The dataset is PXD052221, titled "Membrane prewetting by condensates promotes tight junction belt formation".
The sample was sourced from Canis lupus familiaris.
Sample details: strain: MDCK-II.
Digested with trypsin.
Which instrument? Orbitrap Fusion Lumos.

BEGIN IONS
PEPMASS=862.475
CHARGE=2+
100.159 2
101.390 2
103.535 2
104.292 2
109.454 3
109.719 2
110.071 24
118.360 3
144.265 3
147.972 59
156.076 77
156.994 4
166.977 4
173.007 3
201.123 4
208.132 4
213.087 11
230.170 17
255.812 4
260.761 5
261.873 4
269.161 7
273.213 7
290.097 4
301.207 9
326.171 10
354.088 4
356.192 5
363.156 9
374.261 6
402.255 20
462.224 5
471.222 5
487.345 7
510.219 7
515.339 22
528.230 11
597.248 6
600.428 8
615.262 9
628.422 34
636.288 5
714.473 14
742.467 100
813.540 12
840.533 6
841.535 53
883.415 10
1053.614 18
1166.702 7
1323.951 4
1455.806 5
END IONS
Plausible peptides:
- (tmt)-ATLLNVPDLSDSIH [confident]
PTMs: a TMT 6/10/11-plex tag on the N-terminus
Elemental formula: C73[13C]4H127N18[15N]O25
Matched intensity: 76%
Bonds covered: 12 of 13
Protein match: Tight junction protein 1 (TJP1, O97758)
Protein's organism: Canis lupus
Observed mass: 1722.935 Da
Peptide ends: one end was not made by the enzyme
Residues the ladder does not order: P7-D8
Annotation: b5 = 742.47, y1 = 156.08, b6 = 841.54, b4 = 628.42, immonium H = 110.07, b3 = 515.34, b2 = 402.26, b8 = 1053.61, tag ion = 230.17, a5 = 714.47, a6 = 813.54, PDLSD internal = 528.23, PD internal = 213.09, PDL internal = 326.17, y8 = 883.42, PDLSDS internal = 615.26, b1 = 301.21, a4 = 600.43, a3 = 487.35, b9 = 1166.70, y2 = 269.16, a1 = 273.21, a2 = 374.26, y4 = 471.22, y3 = 356.19, LS internal = 201.12, SDS internal = 290.10